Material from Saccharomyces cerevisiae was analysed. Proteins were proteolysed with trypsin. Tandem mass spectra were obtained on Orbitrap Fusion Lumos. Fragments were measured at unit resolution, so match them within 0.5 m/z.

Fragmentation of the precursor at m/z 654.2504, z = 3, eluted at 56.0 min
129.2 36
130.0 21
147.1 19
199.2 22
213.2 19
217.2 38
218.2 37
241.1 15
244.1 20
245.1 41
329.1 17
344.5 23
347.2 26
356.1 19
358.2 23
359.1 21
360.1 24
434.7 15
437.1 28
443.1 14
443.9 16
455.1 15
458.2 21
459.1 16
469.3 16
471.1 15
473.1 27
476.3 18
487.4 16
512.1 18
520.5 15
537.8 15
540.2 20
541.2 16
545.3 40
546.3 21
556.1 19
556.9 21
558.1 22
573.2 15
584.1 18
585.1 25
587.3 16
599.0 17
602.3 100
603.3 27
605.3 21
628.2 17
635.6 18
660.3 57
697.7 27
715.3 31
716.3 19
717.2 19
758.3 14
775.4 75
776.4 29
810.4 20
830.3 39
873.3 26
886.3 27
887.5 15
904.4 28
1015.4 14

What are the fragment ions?
147.1: y1 +K; 218.2: y2 +A; 347.2: y3 +E; 476.3: y4 +E; 758.3: y6 +DS[Phospho]; 873.3: y7 +D; 358.2: b4; 473.1: b5 +D; 715.3: b7 +EI; 830.3: b8 +D; 329.1: y3-H2O; 458.2: y4-H2O; 775.4: y7-H3PO4; 455.1: b5-H2O; 602.3: b6 or b11^2; 776.4: y7-H3PO4 13C

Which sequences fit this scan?
GGKDDEIDEEDDS[Phospho]EEAK, probability 99%

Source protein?
ATP-dependent RNA helicase DRS1 (DRS1, P32892), residues 196 to 212.

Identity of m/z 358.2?
m/z 358.2: b4, the first 4 residues (GGKD), charge 1+.

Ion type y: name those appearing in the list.
y1, y2, y3, y4, y6 and y7.